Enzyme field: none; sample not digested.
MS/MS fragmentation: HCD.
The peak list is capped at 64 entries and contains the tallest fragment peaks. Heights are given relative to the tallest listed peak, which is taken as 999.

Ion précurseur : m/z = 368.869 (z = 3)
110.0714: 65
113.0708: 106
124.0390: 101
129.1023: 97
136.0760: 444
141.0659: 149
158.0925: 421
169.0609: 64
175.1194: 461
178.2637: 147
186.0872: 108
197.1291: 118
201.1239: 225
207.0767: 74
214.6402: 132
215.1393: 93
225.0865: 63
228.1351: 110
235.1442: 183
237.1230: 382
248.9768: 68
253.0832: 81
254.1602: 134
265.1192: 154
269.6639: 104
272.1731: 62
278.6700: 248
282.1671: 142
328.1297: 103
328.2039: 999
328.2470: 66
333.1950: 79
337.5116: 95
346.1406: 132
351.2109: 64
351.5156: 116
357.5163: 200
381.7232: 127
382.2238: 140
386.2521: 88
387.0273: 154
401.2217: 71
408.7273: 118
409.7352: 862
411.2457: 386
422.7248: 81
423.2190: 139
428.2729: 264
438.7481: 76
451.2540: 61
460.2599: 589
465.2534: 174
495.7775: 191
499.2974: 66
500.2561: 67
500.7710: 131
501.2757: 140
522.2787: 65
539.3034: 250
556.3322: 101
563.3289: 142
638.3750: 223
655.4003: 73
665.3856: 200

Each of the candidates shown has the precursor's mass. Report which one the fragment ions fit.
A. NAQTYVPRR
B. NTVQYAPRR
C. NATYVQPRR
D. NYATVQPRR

C, i.e. NATYVQPRR. Totals of matched b and y ions: 6 for A, 4 for B, 11 for C and 8 for D.

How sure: confident, 99%
Labelled peaks: 136.0760: Imm-Y, 158.0925: a2, 169.0609: b2-17, 175.1194: y1, 186.0872: b2, 214.6402: y3(2+), 228.1351: int(VQ), 237.1230: int(TY-28), 254.1602: int(PR), 265.1192: int(TY), 278.6700: y4(2+), 328.2039: y5(2+), 401.2217: y6-17(2+), 409.7352: y6(2+), 411.2457: y3-17, 428.2729: y3, 451.2540: y7-18(2+), 460.2599: y7(2+), 495.7775: y8(2+), 539.3034: y4-17, 556.3322: y4, 638.3750: y5-17, 655.4003: y5